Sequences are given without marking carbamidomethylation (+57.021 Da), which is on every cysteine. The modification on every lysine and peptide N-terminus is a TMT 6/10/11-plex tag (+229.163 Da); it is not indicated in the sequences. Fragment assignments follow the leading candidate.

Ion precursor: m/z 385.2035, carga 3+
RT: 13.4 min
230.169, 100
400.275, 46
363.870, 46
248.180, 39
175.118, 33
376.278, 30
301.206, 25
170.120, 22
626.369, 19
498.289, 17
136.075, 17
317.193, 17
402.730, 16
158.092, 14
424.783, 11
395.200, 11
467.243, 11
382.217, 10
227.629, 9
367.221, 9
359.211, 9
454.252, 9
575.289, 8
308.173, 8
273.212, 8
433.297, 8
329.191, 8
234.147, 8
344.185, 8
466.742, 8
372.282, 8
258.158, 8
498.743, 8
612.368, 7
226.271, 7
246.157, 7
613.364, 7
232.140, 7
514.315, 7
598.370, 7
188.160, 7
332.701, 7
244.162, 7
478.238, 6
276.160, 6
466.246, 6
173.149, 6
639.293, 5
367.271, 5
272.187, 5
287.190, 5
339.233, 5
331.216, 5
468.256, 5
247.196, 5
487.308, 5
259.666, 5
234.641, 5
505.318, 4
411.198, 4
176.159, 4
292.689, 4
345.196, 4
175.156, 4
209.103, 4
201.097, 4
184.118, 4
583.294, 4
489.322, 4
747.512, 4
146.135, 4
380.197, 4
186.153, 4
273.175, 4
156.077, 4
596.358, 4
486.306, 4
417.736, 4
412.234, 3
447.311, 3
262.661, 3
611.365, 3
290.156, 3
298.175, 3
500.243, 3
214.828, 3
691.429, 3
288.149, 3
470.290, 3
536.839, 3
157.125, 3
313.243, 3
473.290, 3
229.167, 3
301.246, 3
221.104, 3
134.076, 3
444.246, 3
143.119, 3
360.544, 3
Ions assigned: immonium Y = 136.075, y1-NH3+ = 158.092, y1+ = 175.118, cleaved tag = 230.169, y2+ = 232.140, b2++ = 258.158, b3-NH3++ = 298.175, a1+ = 331.216, b1+ = 359.211, prec-CH4SO+++ = 363.870, b4++ = 380.197, y3+ = 395.200, y4-CH4SO+ = 478.238, b2-NH3+ = 498.289, y5-CH4SO+ = 575.289, b3+ = 612.368, y5+ = 639.293
First choice: ERPM[Oxidation]YGR
P(correct): 99%
Theoretical neutral mass: 1152.5913 Da
Intensity explained: 33%
Cleavages seen: 6 of 6
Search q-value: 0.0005
Precursor neutral mass: 1152.589 Da
Order taken from the database: none

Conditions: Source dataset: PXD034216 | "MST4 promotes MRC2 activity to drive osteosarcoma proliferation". Sample: Homo sapiens. Experimental condition: strain: SaOS-2; material: osteosarcoma cells; tmt mix: MST4 overexpression and empty vector control, three replicates each. Digestion: trypsin. For these measurements the instrument was Orbitrap Fusion and fragmentation was done by HCD.